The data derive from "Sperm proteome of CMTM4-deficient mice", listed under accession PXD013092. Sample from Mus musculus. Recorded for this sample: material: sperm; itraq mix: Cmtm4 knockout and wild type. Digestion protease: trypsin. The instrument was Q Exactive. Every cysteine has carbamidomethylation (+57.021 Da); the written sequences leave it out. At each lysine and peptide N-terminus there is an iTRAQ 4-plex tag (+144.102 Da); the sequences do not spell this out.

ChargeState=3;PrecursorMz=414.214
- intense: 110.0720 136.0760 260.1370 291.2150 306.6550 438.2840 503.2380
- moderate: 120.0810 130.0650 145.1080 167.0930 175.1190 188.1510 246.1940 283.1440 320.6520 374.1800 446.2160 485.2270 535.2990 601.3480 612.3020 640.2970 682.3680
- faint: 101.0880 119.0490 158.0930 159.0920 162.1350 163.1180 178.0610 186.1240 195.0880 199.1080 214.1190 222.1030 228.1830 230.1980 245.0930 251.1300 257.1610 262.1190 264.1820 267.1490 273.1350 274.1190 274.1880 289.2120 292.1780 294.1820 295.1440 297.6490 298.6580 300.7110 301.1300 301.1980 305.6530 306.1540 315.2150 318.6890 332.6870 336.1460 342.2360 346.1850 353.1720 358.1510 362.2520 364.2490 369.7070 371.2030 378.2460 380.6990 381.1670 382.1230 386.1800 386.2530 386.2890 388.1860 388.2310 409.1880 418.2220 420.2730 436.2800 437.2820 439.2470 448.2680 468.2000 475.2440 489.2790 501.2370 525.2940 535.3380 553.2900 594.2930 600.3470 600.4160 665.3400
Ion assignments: imm. H 110.0720, imm. F 120.0810, imm. Y 136.0760, cleaved tag 145.1080, imm. W 159.0920, GH-CO internal 167.0930, GH internal 195.0880, b1 260.1370, HY-CO internal 273.1350, y1-NH3 274.1880, y1 291.2150, HY internal 301.1300, b4^2 320.6520, GHY internal 358.1510, y4^2 369.7070, WGH internal 381.1670, a2 418.2220, y2-H2O 420.2730, y2 438.2840, b2 446.2160, a3 475.2440, b3-H2O 485.2270, b3 503.2380, y3 601.3480, a4 612.3020, b4 640.2970
Best hit: DWGHYFK - 90%
Modifications: only the fixed ones | Calculated monoisotopic mass: 1239.6280 Da | Share of listed intensity explained: 67% | Backbone bonds with an ion: 6 of 6 | Species: Mus musculus | Precursor neutral mass: 1239.620 Da | Residues whose order the peaks leave open: none